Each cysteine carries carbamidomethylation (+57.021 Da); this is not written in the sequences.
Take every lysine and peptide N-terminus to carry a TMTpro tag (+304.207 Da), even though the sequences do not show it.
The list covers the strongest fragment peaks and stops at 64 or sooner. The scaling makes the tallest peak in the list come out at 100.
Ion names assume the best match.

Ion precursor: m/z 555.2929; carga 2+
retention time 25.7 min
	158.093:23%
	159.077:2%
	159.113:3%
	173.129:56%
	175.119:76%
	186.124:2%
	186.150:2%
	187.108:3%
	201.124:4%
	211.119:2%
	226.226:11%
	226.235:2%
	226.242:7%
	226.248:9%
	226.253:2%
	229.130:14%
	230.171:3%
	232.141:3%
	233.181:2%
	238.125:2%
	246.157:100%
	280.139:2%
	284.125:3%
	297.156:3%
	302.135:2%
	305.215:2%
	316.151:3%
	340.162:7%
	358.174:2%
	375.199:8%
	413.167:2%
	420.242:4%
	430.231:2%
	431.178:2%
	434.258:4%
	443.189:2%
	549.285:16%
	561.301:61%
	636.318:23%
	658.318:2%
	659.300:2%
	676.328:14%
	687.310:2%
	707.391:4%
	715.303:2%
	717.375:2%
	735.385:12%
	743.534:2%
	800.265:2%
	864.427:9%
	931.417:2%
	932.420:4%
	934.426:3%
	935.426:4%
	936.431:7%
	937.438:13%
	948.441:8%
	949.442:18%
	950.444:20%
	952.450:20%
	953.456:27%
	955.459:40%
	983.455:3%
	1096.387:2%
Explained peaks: [(175.119, "y1"), (246.157, "y2"), (375.199, "y3"), (561.301, "y5"), (676.328, "y6"), (434.258, "b1"), (549.285, "b2"), (636.318, "b3"), (735.385, "b4"), (864.427, "b5"), (158.093, "y1-NH3"), (229.130, "y2-NH3"), (358.174, "y3-NH3"), (658.318, "y6-H2O"), (659.300, "y6-NH3"), (717.375, "b4-H2O"), (707.391, "a4"), (159.113, "int(SV-CO)"), (187.108, "int(SV)"), (284.125, "int(DSV-H2O)"), (302.135, "int(DSV)"), (316.151, "int(SVE)"), (431.178, "int(DSVE)"), (305.215, "intact tag")]
Top hit: EDSVEAR 95%
Formula: C39[13C]7H77N11[15N]2O18
Calculated monoisotopic mass: 1108.5685 Da
Precursor mass error: +2.5 ppm
Matched intensity: 56%
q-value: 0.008

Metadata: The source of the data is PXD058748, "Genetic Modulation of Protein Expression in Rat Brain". organism=Rattus norvegicus. Conditions of this sample: material: whole brain. Protein digestion was performed with trypsin. The mass spectrometer used was Orbitrap Fusion, with HCD as the fragmentation method.